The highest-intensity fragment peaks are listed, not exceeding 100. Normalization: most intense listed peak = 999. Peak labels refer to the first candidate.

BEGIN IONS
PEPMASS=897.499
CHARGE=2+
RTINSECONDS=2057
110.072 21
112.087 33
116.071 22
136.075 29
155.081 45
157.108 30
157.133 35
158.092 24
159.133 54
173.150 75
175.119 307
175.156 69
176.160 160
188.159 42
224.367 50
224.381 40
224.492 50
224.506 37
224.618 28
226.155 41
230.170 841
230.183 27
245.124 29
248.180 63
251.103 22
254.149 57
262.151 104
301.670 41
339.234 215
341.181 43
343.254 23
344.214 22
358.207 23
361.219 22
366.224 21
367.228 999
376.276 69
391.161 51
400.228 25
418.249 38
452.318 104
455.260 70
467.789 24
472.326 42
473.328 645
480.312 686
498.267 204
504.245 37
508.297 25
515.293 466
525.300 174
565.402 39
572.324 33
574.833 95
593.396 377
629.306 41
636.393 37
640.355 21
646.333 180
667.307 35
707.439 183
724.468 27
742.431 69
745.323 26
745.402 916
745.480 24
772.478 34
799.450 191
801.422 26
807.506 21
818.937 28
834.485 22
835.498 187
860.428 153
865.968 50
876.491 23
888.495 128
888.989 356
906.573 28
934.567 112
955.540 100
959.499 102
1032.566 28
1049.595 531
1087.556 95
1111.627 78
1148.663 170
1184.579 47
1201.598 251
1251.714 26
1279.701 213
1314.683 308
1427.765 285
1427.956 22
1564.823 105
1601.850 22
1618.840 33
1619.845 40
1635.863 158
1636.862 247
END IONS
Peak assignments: 110.07 (Imm-H), 112.09 (Imm-R-NH3), 155.08 (int(PG)), 157.11 (y1-H2O), 158.09 (y1-NH3), 175.12 (y1), 230.17 (whole tag), 245.12 (y2-NH3), 254.15 (int(PGV)), 262.15 (y2), 339.23 (a1), 341.18 (int(PGVS)), 361.22 (y3), 367.23 (b1), 400.23 (y4-H2O), 452.32 (a2), 455.26 (int(LNQV)), 480.31 (b2), 498.27 (y5-NH3), 515.29 (y5), 525.30 (b7²⁺), 565.40 (a3), 574.83 (b8²⁺), 593.40 (b3), 629.31 (y6-NH3), 640.36 (b9²⁺), 646.33 (y6), 707.44 (b4), 745.40 (y7), 807.51 (a5), 835.50 (b5), 860.43 (y8), 888.50 (precursor-H2O²⁺), 888.99 (precursor-NH3²⁺), 906.57 (a6), 934.57 (b6), 959.50 (y9), 1032.57 (b7-NH3), 1049.60 (b7), 1087.56 (y10), 1148.66 (b8), 1184.58 (y11-NH3), 1201.60 (y11), 1251.71 (a9), 1279.70 (b9), 1314.68 (y12), 1427.77 (y13)
Top candidate: (tmt)-HLLNQVDVMPGVSR, confident
Elemental formula: C75[13C]4H133N22[15N]O22S
Calculated monoisotopic mass: 1792.9821 Da
Explained intensity: 74%
Precursor neutral mass: 1792.983 Da

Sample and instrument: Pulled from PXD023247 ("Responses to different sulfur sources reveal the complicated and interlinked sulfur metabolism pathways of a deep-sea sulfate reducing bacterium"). Species sampled: Oceanidesulfovibrio marinus. Protease: trypsin. The instrument was Q Exactive Plus, and the fragmentation method was HCD.